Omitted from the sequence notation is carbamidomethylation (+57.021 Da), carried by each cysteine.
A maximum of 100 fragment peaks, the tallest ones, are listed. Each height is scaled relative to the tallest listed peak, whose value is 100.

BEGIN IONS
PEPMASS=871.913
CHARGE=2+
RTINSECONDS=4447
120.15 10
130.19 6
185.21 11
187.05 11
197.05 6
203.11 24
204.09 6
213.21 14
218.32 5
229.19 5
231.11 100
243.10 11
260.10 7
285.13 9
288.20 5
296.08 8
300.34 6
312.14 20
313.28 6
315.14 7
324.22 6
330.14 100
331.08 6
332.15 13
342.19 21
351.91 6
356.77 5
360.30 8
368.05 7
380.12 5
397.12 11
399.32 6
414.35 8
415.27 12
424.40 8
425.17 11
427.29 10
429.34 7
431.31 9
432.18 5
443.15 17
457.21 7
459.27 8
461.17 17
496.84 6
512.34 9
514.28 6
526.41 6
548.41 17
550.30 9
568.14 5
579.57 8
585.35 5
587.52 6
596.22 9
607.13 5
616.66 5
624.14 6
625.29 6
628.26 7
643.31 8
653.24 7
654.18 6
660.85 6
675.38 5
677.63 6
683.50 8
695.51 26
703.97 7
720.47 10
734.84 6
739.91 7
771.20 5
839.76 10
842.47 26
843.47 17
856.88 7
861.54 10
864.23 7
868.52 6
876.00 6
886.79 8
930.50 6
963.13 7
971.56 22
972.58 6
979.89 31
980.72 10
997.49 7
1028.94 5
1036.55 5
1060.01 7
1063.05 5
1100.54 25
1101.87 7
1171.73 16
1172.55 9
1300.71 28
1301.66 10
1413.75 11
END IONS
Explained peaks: y3 +GQK 332.15 | y4 +E 461.17 | y5 +S 548.41 | y6 +F 695.51 | y7 +F 842.47 | y8 +E 971.56 | y9 +E 1100.54 | y10 +A 1171.73 | y11 +E 1300.71 | y12 +L 1413.75 | b2 +TE 231.11 | b3 +V 330.14 | b6 +LEA 643.31 | y1-NH3 130.19 | y3-NH3 315.14 | b2-H2O 213.21 | b3-H2O 312.14 | b4-H2O 425.17 | a2 203.11 | a4 415.27 | b4 or y4-H2O 443.15 | immonium F 120.15 | y7 isotope 843.47 | y8 isotope 972.58 | y10 isotope 1172.55 | y11 isotope 1301.66
Best candidate: TEVLEAEEFFSEGQK
Conf.: 99%
Molecular formula: C77H115N17O29 | Bonds covered: 11 of 14

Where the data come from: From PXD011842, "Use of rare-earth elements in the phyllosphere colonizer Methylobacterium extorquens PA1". The sample was sourced from Methylorubrum extorquens PA1. Digestion: trypsin. Instrument: Orbitrap Fusion (fragmentation by HCD). Low-resolution MS/MS; allow 0.5 m/z on fragment masses.